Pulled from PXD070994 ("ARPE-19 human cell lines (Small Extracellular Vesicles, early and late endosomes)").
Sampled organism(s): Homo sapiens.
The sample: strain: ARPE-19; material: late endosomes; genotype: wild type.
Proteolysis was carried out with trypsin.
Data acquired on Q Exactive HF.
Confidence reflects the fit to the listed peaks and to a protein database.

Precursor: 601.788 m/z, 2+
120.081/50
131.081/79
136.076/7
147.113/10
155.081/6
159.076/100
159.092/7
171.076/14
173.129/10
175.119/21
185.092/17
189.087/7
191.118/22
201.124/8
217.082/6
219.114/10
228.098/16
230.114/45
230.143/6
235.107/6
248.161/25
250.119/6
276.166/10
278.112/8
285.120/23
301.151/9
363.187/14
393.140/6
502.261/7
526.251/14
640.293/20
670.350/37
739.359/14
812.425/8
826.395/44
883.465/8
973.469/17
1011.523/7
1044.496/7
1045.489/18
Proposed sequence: SAAFSVNYDTK
Confidence: confident, 99%
Elemental formula: C53H79N13O19; Matched intensity: 71%; Bond coverage: 9 of 10; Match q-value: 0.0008; Observed mass: 1201.561 Da; Peptide ends: one end was not made by the enzyme; Order not shown by the fragments: S1-A2
Interpreted peaks: 120.081 is Imm-F | 131.081 is a2 | 136.076 is Imm-Y | 147.113 is y1 | 159.076 is b2 | 189.087 is internal DT-CO | 191.118 is internal AF-CO | 217.082 is internal DT | 219.114 is internal AF | 230.114 is b3 | 235.107 is internal FS | 248.161 is y2 | 250.119 is internal NY-CO | 278.112 is internal NY | 301.151 is internal SVN | 363.187 is y3 | 393.140 is internal NYD | 526.251 is y4 | 640.293 is y5 | 739.359 is y6 | 826.395 is y7 | 973.469 is y8 | 1044.496 is y9